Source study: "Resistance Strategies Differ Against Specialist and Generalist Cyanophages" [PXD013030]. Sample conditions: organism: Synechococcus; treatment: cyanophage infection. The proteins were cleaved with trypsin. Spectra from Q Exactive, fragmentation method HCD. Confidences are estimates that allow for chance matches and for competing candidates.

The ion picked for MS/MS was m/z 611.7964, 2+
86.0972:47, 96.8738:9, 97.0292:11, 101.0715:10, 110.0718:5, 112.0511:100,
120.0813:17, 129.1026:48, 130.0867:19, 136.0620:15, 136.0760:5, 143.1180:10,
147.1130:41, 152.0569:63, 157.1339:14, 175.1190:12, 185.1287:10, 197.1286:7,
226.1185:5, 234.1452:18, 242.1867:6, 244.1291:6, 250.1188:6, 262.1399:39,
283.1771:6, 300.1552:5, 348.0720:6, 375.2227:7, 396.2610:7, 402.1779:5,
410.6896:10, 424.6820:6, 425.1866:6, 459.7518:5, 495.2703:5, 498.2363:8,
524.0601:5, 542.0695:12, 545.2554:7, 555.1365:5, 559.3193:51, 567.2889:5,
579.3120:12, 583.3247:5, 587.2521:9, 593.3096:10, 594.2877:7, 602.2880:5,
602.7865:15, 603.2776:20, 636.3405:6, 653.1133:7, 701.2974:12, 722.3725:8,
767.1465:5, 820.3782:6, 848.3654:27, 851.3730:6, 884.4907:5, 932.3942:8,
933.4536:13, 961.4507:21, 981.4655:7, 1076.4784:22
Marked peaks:
y1-H2O	129.1026
immonium L/I	86.0972
y1	147.1130
y2	262.1399
b7	848.3654
b9	1076.4784
b8	961.4507
precursor-NH3 2+	603.2776
y1-NH3	130.0867
immonium F	120.0813
precursor-H2O 2+	602.7865
a8	933.4536
b6	701.2974
b5	587.2521
y3	375.2227
y5	636.3405
y2-H2O	244.1291
b7 2+	424.6820
Assignment: SNRNDNFIDK (confident, 99%)
Monoisotopic mass: 1221.5738 Da | Precursor mass error: +3.6 ppm | Bond coverage: 5 of 9 | Precursor neutral mass: 1221.578 Da | Residues whose order the peaks leave open: S1-D5